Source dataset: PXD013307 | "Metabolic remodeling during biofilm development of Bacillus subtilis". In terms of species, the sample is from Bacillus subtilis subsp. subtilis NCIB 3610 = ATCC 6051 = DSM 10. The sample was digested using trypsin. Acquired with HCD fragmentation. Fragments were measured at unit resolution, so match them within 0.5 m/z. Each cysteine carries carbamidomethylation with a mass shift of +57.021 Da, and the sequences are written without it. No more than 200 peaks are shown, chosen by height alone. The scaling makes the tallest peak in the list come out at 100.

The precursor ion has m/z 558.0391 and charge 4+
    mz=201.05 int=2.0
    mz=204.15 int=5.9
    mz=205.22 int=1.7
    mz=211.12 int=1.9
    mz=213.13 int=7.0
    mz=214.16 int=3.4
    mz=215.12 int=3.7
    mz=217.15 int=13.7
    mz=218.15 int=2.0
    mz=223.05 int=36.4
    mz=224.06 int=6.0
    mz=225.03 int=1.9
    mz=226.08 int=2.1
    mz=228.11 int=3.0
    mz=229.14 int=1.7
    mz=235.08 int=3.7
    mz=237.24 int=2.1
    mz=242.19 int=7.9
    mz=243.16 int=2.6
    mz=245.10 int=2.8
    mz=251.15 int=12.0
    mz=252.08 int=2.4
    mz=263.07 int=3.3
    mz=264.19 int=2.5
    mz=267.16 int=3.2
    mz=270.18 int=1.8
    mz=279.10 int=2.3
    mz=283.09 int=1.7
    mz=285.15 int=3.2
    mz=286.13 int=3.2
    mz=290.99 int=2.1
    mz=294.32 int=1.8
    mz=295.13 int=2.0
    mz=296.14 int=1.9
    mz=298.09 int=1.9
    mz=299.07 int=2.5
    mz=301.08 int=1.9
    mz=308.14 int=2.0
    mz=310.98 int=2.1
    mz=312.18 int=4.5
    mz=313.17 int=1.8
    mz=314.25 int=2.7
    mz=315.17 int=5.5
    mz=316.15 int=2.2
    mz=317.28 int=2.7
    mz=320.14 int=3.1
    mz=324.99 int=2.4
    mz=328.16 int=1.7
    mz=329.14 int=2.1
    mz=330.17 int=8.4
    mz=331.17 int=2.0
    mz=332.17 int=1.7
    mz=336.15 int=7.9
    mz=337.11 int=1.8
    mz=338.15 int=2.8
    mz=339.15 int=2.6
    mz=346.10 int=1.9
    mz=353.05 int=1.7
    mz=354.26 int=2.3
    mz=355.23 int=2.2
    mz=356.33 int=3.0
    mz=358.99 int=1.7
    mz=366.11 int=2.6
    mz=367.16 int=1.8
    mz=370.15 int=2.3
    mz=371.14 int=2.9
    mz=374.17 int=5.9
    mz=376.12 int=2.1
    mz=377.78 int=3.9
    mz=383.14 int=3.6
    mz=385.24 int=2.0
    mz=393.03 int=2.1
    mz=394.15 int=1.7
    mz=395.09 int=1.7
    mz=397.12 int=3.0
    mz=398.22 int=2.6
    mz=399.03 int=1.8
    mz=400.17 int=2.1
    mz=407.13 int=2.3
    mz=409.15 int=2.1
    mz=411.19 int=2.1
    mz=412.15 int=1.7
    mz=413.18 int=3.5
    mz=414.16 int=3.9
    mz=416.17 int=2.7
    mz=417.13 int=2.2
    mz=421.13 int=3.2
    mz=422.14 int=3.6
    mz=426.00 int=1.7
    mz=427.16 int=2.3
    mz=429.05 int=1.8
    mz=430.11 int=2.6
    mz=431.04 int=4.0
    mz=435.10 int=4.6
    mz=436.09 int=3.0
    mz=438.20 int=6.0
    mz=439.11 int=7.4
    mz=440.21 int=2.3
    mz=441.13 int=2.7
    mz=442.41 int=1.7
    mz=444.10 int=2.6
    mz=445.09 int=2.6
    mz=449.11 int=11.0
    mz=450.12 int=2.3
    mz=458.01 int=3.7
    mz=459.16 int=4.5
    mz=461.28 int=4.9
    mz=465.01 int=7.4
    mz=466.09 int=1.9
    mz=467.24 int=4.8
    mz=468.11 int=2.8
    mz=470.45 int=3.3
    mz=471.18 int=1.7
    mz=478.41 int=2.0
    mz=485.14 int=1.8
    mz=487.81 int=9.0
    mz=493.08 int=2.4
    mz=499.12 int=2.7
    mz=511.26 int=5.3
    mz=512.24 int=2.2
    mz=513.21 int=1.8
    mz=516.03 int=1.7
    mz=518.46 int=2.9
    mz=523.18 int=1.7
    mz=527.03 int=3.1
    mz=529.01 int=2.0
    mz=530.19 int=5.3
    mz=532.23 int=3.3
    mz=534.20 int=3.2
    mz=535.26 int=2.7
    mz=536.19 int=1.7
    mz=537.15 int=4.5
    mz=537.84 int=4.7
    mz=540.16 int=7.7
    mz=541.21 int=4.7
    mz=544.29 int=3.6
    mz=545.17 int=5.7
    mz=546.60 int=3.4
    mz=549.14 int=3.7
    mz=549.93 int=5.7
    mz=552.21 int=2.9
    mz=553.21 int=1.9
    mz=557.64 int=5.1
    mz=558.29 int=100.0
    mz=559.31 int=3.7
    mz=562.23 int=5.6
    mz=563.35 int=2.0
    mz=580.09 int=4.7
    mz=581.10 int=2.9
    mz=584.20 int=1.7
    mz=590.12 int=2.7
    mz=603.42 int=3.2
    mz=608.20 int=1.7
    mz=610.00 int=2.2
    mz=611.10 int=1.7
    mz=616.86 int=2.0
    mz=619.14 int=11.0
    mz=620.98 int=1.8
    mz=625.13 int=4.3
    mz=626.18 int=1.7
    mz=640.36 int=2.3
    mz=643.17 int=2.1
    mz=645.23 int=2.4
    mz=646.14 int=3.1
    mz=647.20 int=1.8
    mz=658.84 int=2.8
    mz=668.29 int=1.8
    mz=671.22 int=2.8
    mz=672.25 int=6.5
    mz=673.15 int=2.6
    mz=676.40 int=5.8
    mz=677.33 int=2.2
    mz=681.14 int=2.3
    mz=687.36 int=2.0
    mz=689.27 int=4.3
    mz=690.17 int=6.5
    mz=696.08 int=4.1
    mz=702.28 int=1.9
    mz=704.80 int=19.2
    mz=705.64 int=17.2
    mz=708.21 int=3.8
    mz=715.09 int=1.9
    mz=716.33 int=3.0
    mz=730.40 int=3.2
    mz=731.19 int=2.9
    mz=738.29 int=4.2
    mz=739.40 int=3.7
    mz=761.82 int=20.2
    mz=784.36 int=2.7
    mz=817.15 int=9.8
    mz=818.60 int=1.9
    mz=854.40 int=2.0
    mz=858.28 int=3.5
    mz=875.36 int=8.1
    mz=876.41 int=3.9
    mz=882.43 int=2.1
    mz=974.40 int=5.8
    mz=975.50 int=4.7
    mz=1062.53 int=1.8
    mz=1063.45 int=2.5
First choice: SYSELQIGDYVVHINHGIGK (99%)
Modifications: none
Calculated monoisotopic mass: 2228.1226 Da
Mass error: +2.1 ppm
Intensity explained: 22%
Bonds covered: 15 of 19
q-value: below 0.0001
Protein match: Transcription-repair-coupling factor (mfd, P37474)
Residues: 496-515
Taxon: Bacillus subtilis
Measured neutral mass: 2228.127 Da
Residues whose order the peaks leave open: S1-Y2, G8-D9, Y10-V11, G19-K20
Ions assigned: 204.15 -> y2, 317.28 -> y3, 374.17 -> y4, 511.26 -> y5, 625.13 -> y6, 738.29 -> y7, 875.36 -> y8, 974.40 -> y9, 619.14 -> y11++, 704.80 -> y13++, 761.82 -> y14++, 251.15 -> b2, 338.15 -> b3, 467.24 -> b4, 580.09 -> b5, 708.21 -> b6, 320.14 -> b3-H2O, 449.11 -> b4-H2O, 562.23 -> b5-H2O, 223.05 -> a2, 450.12 -> b4-H2O isotope, 512.24 -> y5 isotope, 563.35 -> b5-H2O isotope, 626.18 -> y6 isotope, 876.41 -> y8 isotope